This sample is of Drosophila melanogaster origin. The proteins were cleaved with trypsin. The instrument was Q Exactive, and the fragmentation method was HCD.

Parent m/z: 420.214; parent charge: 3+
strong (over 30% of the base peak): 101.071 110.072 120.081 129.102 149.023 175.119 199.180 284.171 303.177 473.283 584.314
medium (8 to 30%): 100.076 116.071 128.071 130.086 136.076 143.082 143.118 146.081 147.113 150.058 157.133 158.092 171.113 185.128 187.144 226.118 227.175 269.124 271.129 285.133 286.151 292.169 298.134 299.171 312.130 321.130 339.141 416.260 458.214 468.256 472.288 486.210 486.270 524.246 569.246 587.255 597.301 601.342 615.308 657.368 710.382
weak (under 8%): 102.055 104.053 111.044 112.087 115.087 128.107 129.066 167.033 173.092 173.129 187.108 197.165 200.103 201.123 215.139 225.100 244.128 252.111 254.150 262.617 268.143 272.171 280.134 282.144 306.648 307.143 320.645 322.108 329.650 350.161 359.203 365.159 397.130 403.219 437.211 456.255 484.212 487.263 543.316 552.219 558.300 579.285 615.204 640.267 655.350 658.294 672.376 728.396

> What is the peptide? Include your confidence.
SNHFTAQGLQR, secure, 99%

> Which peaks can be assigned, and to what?
  473.283 y(4)
  175.119 y(1)
  584.314 y(5)-NH3
  120.081 Imm-F
  110.072 Imm-H
  303.177 y(2)
  101.071 Imm-Q
  339.141 b(3)
  286.151 y(2)-NH3
  601.342 y(5)
  569.246 b(5)-H2O
  587.255 b(5)
  321.130 b(3)-H2O
  416.260 y(3)
  158.092 y(1)-NH3
  486.210 b(4)
  458.214 a(4)
  299.171 internal QGL
  658.294 b(6)
  456.255 y(4)-NH3
  112.087 Imm-R-NH3
  320.645 b(6)-H2O^2+
  655.350 y(6)-NH3
  672.376 y(6)
  329.650 b(6)^2+

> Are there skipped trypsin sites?
None were missed.

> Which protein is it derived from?
Kinesin like protein 67a (Klp67A, P91945), residues 740 to 750.